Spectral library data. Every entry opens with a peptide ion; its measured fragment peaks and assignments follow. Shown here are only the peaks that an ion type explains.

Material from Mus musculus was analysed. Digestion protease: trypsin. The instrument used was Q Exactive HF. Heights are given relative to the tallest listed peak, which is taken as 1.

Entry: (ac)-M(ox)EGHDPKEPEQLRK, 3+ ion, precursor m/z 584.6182
```text
129.102: 1.00 = y(1)-H2O+
770.453: 0.74 = y(6)+
110.072: 0.56 = imm H
628.203: 0.47 = b(5)+
562.826: 0.42 = y(9)++
385.729: 0.39 = y(6)++
355.199: 0.39 = internal PKE
190.053: 0.38 = b(1)+
564.203: 0.37 = b(5)-CH4SO+
147.113: 0.23 = y(1)+
899.499: 0.23 = y(7)+
439.160: 0.20 = internal EGHD
310.115: 0.15 = internal GHD
130.086: 0.14 = y(1)-NH3+
1124.633: 0.13 = y(9)+
102.055: 0.11 = imm E
441.245: 0.10 = y(7)-H2O++
544.358: 0.10 = y(4)+
781.896: 0.09 = y(13)++
673.395: 0.09 = y(5)+
101.071: 0.09 = imm Q
554.314: 0.08 = y(9)-NH3++
129.112: 0.08 = imm R
513.175: 0.07 = b(4)+
491.704: 0.07 = b(8)++
337.188: 0.07 = internal PKE-H2O
112.087: 0.07 = imm R-NH3
717.376: 0.06 = y(12)++
```
How sure: high, 99%